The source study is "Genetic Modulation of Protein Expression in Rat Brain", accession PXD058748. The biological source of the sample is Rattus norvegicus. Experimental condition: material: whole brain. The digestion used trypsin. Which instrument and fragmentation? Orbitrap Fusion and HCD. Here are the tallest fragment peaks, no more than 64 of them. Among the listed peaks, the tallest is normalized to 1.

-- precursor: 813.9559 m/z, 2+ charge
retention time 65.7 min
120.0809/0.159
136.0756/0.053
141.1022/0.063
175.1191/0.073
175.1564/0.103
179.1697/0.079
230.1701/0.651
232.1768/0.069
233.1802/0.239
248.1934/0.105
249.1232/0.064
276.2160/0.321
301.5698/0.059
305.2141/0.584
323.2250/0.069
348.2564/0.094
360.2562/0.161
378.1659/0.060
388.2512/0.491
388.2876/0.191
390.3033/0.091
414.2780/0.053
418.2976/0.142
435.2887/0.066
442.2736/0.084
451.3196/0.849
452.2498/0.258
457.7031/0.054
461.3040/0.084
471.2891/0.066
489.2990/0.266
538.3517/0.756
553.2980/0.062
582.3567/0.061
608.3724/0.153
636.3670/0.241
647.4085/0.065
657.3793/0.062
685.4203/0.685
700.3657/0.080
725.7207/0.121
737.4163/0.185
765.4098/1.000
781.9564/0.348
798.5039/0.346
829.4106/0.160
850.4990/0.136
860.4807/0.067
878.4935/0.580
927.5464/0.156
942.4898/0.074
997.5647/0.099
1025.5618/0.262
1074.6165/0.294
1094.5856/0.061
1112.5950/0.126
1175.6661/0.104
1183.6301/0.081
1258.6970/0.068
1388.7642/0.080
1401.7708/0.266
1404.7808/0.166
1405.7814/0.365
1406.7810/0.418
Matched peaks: immonium F at 120.0809 | tag ion at 305.2141 | TFE internal at 378.1659 | y1 at 451.3196 | b1 at 452.2498 | b2-CH4SO at 489.2990 | y2 at 538.3517 | b2 at 553.2980 | b3-CH4SO at 636.3670 | y3 at 685.4203 | b3 at 700.3657 | b4-CH4SO at 765.4098 | p-CH4SO^2+ at 781.9564 | y4 at 798.5039 | b4 at 829.4106 | b5-CH4SO at 878.4935 | y5 at 927.5464 | b5 at 942.4898 | b6-CH4SO at 1025.5618 | y6 at 1074.6165 | b7-CH4SO at 1112.5950 | y7 at 1175.6661
Assignment: [+304.2071]-M[+15.9949]TFELFSK[+304.2071]
Est. probability: 99%
Mods: a TMTpro tag on the N-terminus, oxidation on M1 and a TMTpro tag on K8
Chemical formula: C63[13C]14H121N11[15N]4O20S
Theoretical neutral mass: 1625.8984 Da
Mass error: -0.7 ppm
Explained intensity: 55%
Bond coverage: 7 of 7
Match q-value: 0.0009
Source protein: Glutathione S-transferase omega-1 (Gsto1, Q9Z339)
Residues: 115-122
Protein's organism: Rattus norvegicus
Neutral mass: 1625.897 Da
Stretches of unproven order: none